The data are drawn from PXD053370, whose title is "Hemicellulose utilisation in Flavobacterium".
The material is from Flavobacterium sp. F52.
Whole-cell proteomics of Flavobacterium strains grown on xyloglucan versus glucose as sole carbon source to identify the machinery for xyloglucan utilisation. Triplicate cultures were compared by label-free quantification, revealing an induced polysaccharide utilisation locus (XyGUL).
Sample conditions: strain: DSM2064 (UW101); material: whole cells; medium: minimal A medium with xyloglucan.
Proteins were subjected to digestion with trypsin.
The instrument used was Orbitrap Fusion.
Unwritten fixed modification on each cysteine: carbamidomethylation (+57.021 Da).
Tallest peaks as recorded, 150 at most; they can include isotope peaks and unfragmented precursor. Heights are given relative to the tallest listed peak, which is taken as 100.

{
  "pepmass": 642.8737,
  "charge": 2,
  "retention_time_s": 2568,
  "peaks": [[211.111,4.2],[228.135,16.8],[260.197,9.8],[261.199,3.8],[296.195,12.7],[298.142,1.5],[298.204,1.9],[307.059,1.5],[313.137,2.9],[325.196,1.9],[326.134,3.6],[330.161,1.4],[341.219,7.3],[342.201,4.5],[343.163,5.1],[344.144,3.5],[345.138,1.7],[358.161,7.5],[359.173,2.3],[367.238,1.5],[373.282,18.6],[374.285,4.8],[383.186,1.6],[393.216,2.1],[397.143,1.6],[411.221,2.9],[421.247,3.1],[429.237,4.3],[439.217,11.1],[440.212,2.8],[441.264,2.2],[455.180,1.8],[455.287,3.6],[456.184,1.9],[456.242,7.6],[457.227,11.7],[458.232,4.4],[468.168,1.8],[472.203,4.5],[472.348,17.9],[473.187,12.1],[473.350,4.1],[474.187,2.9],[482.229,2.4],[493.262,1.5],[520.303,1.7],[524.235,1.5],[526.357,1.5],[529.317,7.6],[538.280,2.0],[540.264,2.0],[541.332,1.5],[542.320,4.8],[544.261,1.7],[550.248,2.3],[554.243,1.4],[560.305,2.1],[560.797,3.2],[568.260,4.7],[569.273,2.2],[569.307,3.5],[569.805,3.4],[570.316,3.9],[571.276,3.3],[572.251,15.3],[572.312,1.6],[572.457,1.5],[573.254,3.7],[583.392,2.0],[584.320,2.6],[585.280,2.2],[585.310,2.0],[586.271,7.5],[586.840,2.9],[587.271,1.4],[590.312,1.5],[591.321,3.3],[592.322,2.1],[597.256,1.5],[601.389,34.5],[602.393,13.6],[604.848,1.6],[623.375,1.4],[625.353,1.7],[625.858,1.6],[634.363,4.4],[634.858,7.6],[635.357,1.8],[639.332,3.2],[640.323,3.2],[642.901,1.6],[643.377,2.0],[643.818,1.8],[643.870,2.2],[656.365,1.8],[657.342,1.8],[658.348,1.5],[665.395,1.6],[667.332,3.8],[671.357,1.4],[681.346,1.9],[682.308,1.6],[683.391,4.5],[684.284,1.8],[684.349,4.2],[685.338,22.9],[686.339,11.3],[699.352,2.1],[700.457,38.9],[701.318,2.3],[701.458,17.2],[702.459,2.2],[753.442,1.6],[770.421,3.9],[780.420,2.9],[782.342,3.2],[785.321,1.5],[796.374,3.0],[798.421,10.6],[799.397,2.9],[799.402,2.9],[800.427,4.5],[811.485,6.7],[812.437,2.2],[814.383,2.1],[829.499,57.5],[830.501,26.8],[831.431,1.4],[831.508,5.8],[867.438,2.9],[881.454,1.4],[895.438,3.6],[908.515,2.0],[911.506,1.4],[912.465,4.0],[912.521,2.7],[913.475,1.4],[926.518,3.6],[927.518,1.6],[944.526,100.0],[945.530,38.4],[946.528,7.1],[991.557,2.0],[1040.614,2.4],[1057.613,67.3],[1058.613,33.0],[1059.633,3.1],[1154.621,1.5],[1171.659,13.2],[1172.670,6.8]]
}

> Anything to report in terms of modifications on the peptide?
Nope.

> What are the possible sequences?
LNLDEVEVLLK
Estimated probability: 99%

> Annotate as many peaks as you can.
y8 944.526
y9 1057.613
y7 829.499
y6 700.457
y8+i 945.530
y5 601.389
y9+i 1058.613
y7+i 830.501
y3 373.282
y4 472.348
y6+i 701.458
b2 228.135
y5+i 602.393
y10 1171.659
internal-DEVE 473.187
internal-LDEV 457.227
b4-NH3 439.217
y2 260.197
y9²⁺ 529.317
b4 456.242
internal-LDE 358.161
b3 341.219
y8+2i 946.528
y10+i 1172.670
y7-H2O 811.485
y7+2i 831.508
internal-NLD 343.163
y3+i 374.285
b5-NH3 568.260
internal-NLDE 472.203
internal-EVL 342.201
p-NH3²⁺ 634.363
internal-LDEV+i 458.232
b2-NH3 211.111
b6 684.349
y4+i 473.350
b8 912.465
y2+i 261.199
b6-NH3 667.332
internal-DEV-H2O 326.134
internal-EVLL 455.287
b8-NH3 895.438
y8-H2O 926.518
internal-DEV 344.144
b7-NH3 796.374
internal-DEVE+i 474.187
b5 585.280
y6+2i 702.459
y5-H2O 583.392
y9-H2O²⁺ 520.303
y8-H2O+i 927.518
y10-NH3 1154.621
b8+i 913.475

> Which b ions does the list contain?
b2, b3, b4, b5, b6 and b8.

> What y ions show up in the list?
y2, y3, y4, y5, y6, y7, y8, y9 and y10.

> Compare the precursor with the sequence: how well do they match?
By calculation the m/z is 642.8741, which means an error of -0.6 ppm.